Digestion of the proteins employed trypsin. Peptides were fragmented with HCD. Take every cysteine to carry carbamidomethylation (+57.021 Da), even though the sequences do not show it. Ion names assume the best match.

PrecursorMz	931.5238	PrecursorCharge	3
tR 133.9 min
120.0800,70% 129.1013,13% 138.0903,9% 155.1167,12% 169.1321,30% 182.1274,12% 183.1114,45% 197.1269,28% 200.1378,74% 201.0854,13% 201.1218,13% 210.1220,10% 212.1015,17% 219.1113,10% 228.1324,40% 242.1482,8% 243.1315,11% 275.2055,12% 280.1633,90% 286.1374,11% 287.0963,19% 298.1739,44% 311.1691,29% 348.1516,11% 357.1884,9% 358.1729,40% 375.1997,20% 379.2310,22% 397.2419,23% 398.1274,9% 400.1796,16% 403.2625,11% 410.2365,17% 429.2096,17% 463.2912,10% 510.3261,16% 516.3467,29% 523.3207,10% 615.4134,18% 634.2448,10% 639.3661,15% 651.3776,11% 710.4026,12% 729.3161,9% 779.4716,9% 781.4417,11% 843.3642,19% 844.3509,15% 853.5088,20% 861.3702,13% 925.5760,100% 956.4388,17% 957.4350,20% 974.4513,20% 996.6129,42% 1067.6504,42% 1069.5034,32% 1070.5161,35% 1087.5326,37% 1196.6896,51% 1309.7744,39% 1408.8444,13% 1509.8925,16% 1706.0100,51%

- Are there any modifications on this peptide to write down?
  No, nothing to report.

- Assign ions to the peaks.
  275.2055 y2 +KK
403.2625 y3 +Q
516.3467 y4 +L
615.4134 y5 +V
925.5760 y8 +PNV
463.2912 y8²⁺
996.6129 y9 +A
1067.6504 y10 +A
1196.6896 y11 +E
1309.7744 y12 +I
1408.8444 y13 +V
1509.8925 y14 +T
1706.0100 y16 +PV
853.5088 y16²⁺
228.1324 b2 +QV
375.1997 b3 +F
861.3702 b8
974.4513 b9 +L
1087.5326 b10 +I
129.1013 y1-H2O
210.1220 b2-H2O
357.1884 b3-H2O
358.1729 b3-NH3
429.2096 b4-NH3
729.3161 b7-NH3
843.3642 b8-H2O
956.4388 b9-H2O
1070.5161 b10-NH3
200.1378 a2
169.1321 int. PV-CO
183.1114 int. VT-H2O
197.1269 int. PV
201.0854 int. AE
201.1218 int. VT
212.1015 int. PN
219.1113 int. FA
242.1482 int. LQ
243.1315 int. IE
280.1633 int. PVT-H2O
286.1374 int. GDL
287.0963 int. NGD
298.1739 int. PVT
311.1691 int. PNV
348.1516 int. FAE
397.2419 int. PVTV
400.1796 int. NGDL
410.2365 int. PNVV
510.3261 int. PVTVI
523.3207 int. PNVVL
639.3661 int. PVTVIE
651.3776 int. PNVVLQ
120.0800 Imm-F
957.4350 b9-H2O iso1

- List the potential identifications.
  #1 QVFAENGDLIPVTVIEAAPNVVLQKK (confidence 99%)

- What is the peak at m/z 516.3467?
  The ion y4 accounts for m/z 516.3467: the last 4 residues (LQKK), charge 1+.